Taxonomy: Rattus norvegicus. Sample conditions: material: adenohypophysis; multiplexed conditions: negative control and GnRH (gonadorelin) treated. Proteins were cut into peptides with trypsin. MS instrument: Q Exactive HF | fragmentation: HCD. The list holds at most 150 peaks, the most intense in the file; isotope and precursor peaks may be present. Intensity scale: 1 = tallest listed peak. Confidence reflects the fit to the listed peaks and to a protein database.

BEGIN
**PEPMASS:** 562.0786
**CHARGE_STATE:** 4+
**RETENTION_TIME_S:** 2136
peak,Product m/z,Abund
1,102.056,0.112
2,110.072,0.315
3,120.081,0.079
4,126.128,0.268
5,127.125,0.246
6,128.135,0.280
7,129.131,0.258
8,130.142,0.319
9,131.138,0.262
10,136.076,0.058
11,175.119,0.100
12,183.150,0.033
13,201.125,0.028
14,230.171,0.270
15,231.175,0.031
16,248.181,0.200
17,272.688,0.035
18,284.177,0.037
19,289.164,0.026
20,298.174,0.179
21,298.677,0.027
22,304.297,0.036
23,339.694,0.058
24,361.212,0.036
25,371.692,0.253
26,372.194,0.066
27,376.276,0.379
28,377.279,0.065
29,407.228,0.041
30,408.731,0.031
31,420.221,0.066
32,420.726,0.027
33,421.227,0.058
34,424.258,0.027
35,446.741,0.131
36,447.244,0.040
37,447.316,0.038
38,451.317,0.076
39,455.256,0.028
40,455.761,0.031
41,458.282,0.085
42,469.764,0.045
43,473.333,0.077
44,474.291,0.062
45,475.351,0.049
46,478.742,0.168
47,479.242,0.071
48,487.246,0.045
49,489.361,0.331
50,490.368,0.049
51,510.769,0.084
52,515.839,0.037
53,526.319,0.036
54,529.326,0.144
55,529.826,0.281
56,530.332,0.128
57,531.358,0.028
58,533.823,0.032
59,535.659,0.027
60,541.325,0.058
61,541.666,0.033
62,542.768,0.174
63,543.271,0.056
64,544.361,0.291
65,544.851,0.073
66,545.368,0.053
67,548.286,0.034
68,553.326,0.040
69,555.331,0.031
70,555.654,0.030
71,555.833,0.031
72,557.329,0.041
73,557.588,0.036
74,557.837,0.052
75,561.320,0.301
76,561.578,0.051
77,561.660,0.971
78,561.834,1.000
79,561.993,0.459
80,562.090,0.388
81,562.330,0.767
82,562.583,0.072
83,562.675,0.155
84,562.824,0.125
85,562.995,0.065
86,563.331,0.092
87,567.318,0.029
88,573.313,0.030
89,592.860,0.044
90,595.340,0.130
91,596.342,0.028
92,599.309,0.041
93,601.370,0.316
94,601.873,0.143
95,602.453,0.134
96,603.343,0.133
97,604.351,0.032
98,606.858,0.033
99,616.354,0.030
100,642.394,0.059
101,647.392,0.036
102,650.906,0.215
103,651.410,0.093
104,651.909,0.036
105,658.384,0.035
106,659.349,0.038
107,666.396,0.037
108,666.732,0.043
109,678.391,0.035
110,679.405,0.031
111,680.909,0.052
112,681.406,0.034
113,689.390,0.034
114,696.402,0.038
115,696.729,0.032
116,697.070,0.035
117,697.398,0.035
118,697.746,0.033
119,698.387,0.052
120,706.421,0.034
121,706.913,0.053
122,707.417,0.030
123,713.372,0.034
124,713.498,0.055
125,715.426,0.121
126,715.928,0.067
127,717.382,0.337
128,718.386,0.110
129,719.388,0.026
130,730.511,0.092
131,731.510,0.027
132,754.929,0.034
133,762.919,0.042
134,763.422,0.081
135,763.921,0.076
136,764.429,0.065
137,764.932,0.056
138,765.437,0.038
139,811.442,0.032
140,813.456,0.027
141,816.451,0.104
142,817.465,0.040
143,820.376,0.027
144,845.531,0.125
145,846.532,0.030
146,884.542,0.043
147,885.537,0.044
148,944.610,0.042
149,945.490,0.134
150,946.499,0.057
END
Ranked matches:
- [+229.1629]-MLENVEVNGEK[+229.1629]PAK[+229.1629], probability 0.99
PTMs: a TMT 6/10/11-plex tag on the N-terminus, a TMT 6/10/11-plex tag on K11 and a TMT 6/10/11-plex tag on K14; Molecular formula: C90[13C]12H172N21[15N]3O29S; Calculated mass: 2244.2756 Da; Error: +4.3 ppm; Measured neutral mass: 2244.285 Da; Order not shown by the fragments: N8-G9
Annotation: 376.276 y1 | 447.316 y2 | 544.361 y3 | 272.688 y3(2+) | 451.317 y4(2+) | 515.839 y5(2+) | 601.370 y7(2+) | 650.906 y8(2+) | 715.426 y9(2+) | 361.212 b1 | 474.291 b2 | 603.343 b3 | 717.382 b4 | 816.451 b5 | 945.490 b6 | 592.860 y7-NH3(2+) | 642.394 y8-NH3(2+) | 706.421 y9-H2O(2+) | 706.913 y9-NH3(2+) | 689.390 a4 | 102.056 immonium E | 230.171 tag ion | 126.128 reporter | 127.125 reporter | 128.135 reporter | 129.131 reporter | 130.142 reporter | 131.138 reporter | 231.175 tag ion 13C | 377.279 y1 13C | 545.368 y3 13C | 601.873 y7(2+) 13C | 604.351 b3 13C | 651.410 y8(2+) 13C | 651.909 y8(2+) 13C2 | 707.417 y9-NH3(2+) 13C | 715.928 y9(2+) 13C | 718.386 b4 13C | 719.388 b4 13C2 | 946.499 b6 13C